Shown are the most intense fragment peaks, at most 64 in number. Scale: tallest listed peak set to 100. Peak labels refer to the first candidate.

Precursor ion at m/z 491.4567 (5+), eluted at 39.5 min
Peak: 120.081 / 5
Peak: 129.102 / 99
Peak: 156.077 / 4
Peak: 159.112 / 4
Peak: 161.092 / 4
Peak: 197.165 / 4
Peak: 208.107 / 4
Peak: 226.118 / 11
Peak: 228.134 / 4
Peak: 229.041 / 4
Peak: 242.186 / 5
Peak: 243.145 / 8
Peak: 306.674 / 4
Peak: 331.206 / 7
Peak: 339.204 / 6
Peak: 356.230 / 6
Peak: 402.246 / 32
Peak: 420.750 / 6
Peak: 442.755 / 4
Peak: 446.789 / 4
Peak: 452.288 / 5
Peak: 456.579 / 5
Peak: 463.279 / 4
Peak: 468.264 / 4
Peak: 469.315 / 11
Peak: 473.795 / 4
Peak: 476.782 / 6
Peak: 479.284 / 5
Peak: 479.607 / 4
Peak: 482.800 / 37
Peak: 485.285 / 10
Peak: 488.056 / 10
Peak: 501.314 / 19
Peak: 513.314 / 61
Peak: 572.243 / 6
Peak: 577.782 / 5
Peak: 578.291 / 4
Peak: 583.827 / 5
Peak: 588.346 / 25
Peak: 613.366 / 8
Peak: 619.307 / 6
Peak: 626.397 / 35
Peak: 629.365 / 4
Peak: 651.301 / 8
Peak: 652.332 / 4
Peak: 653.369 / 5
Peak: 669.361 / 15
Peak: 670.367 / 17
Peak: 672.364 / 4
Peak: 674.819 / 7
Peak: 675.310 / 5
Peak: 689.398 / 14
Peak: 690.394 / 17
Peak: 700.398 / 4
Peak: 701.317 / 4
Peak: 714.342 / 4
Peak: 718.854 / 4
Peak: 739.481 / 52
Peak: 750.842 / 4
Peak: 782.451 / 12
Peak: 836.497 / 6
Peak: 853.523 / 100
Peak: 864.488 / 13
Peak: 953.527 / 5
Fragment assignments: b8²⁺ (420.75), precursor-NH3⁵⁺ (488.06), y9²⁺ (577.78), y10²⁺ (651.30), y12²⁺ (750.84)
Matches:
* KGQLTKSPLAQM[Oxidation]EEERREHVA (60%)
Observed mass: 2452.247 Da
Apparently also in the isolation window: KAINQGGLTSVAVRG, charge 3, m/z 490.95; its peaks: y3 (331.21), y4 (402.25), y5 (501.31), y6 (588.35), y7 (689.40), b8 (782.45)

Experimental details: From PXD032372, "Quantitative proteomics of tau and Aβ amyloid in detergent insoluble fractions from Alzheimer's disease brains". Species of origin: Homo sapiens. Sample details: material: frontal cortex; clinical group: Alzheimer's disease. The proteins had been digested by Lys-N. Run on Orbitrap Eclipse, fragmented with HCD.